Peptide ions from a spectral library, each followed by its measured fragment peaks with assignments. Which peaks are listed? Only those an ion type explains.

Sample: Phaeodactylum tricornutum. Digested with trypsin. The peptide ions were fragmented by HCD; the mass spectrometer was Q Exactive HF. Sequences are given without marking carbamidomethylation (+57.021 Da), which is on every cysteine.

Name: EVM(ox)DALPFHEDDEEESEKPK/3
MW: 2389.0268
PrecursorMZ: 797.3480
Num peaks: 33
102.055 13 a1
110.072 50 Imm-H
120.081 5 Imm-F
129.102 100 y1-H2O
130.086 7 y1-NH3
147.112 28 y1
185.128 15 int. AL
201.123 76 a2
226.154 30 y2-H2O
229.116 10 b2
244.165 99 y2
263.069 42 int. M(ox)D
267.110 6 int. HE
285.133 7 int. FH
334.106 38 int. M(ox)DA
358.142 56 b3-H2O
372.260 17 y3
382.187 17 int. PFH
473.168 85 b4-H2O
511.229 6 int. PFHE
544.207 24 b5-H2O
588.331 16 y5
626.255 14 int. PFHED
717.371 7 y6
736.310 18 y12²⁺
741.284 13 int. PFHEDD
846.427 5 y7
849.368 6 y14-H2O²⁺
858.374 42 y14²⁺
914.924 5 y15²⁺
1205.504 17 y10
1334.547 17 y11
1471.607 7 y12
How sure: 99%